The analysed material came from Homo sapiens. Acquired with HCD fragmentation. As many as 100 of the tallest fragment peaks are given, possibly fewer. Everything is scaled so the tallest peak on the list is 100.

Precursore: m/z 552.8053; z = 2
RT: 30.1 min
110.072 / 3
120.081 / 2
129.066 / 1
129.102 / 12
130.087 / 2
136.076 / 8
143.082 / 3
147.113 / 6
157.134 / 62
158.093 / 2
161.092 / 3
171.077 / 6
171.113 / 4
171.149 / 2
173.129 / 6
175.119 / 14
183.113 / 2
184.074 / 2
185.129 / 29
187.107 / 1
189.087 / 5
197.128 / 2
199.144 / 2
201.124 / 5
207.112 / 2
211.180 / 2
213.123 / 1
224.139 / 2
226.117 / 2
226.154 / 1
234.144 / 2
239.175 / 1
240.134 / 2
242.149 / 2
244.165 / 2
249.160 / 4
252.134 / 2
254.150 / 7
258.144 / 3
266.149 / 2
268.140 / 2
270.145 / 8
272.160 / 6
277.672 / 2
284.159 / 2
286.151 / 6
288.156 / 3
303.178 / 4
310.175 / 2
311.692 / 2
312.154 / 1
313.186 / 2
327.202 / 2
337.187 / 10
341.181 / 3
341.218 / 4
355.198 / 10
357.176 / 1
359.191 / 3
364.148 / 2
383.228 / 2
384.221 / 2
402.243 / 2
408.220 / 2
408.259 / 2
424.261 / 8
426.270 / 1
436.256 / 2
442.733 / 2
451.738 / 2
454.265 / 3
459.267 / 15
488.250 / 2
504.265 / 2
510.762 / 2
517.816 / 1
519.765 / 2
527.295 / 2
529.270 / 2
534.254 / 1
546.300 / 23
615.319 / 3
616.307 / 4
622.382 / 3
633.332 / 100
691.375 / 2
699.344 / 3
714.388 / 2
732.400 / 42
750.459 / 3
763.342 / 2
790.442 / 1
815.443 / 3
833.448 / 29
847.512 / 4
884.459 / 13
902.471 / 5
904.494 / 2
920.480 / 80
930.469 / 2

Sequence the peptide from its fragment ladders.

The precursor at m/z 552.8053 with charge 2+ has a neutral mass of 1103.596 Da.

Here is the y series, read from the C-terminus and starting from water plus a proton (19.018):
y1 175.119: +156.101 = R
y2 303.178: +128.059 = Q
y3 402.243: +99.065 = V
y4 459.267: +57.024 = G
y5 546.300: +87.033 = S
y6 633.332: +87.032 = S
y7 732.400: +99.068 = V
y8 833.448: +101.048 = T
y9 920.480: +87.032 = S
From the final y ion to the whole peptide (MH+): 184.12 = perhaps A + L/I (order unknown)

With a proton (1.007) as the starting point, the b ladder from the N-terminus reads:
b2 185.129: +184.122 = perhaps A + L/I (order unknown)
b3 272.160: +87.031 = S

Sequence with mass gaps: <184.122>STVSSGVQR.

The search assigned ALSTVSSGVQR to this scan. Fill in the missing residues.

184.122 Da is AL, whose residues add up to 184.121.
Whole peptide: calculated 1103.593 Da, measured 1103.596.

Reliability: 99%
Peak assignments: 157.134 a2 | 158.093 y1-NH3 | 161.092 int ST-CO | 171.077 int ST-H2O | 173.129 int LS-CO | 175.119 y1 | 183.113 int LS-H2O | 185.129 b2 | 187.107 int VS | 189.087 int ST | 201.124 int LS | 244.165 a3 | 254.150 b3-H2O | 270.145 int STV-H2O | 272.160 b3 | 286.151 y2-NH3 | 288.156 int STV | 303.178 y2 | 355.198 b4-H2O | 402.243 y3 | 408.220 y8-H2O²⁺ | 451.738 y9-H2O²⁺ | 454.265 b5-H2O | 459.267 y4 | 529.270 y5-NH3 | 546.300 y5 | 615.319 y6-H2O | 616.307 y6-NH3 | 633.332 y6 | 714.388 y7-H2O | 732.400 y7 | 815.443 y8-H2O | 833.448 y8 | 902.471 y9-H2O | 920.480 y9